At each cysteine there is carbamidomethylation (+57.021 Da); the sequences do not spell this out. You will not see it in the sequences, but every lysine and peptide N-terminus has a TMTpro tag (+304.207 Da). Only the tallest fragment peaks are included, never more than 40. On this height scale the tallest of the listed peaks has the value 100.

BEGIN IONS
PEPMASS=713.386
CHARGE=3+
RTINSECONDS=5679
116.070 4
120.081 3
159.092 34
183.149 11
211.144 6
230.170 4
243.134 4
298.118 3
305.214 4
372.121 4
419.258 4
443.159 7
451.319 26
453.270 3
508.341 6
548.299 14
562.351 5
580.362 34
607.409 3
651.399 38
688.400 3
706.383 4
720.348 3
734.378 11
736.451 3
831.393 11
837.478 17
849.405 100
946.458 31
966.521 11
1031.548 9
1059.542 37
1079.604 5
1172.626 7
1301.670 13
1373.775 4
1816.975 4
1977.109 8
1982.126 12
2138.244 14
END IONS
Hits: {"NEWDPIIEWAEK": "99%"}
PTMs: only the fixed ones
Chemical formula: C87[13C]14H150N18[15N]4O28
Intensity explained: 84%
Cleavages seen: 11 of 11
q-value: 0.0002
Protein: ATP synthase mitochondrial F1 complex assembly factor 2 (Atpaf2, A0ABK0LH14)
Position in protein: 292-303
Taxon: Rattus norvegicus
Fragment annotation:
Imm-W: 159.09
internal PI-CO: 183.15
internal PI: 211.14
internal IE: 243.13
tag ion: 305.21
b1: 419.26
y1: 451.32
internal PIIE: 453.27
b2: 548.30
y2-H2O: 562.35
y2: 580.36
y3: 651.40
a3: 706.38
b3: 734.38
b4-H2O: 831.39
y4: 837.48
b4: 849.41
b5: 946.46
y5: 966.52
a6: 1031.55
b6: 1059.54
y6: 1079.60
b7: 1172.63
b8: 1301.67

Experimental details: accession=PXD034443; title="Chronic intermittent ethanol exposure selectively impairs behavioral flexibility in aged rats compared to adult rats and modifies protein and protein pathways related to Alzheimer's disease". The sample was obtained from Rattus norvegicus. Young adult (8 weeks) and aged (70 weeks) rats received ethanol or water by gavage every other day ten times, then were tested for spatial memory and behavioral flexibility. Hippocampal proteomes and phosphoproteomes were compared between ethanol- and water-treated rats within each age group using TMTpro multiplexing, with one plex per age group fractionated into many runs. Experimental condition: material: hippocampus; time: young adult (8 weeks old at start); tmt mix: ethanol gavage and water gavage rats; fraction: 21. Peptides were produced with trypsin as the protease. Spectrometer: Q Exactive HF.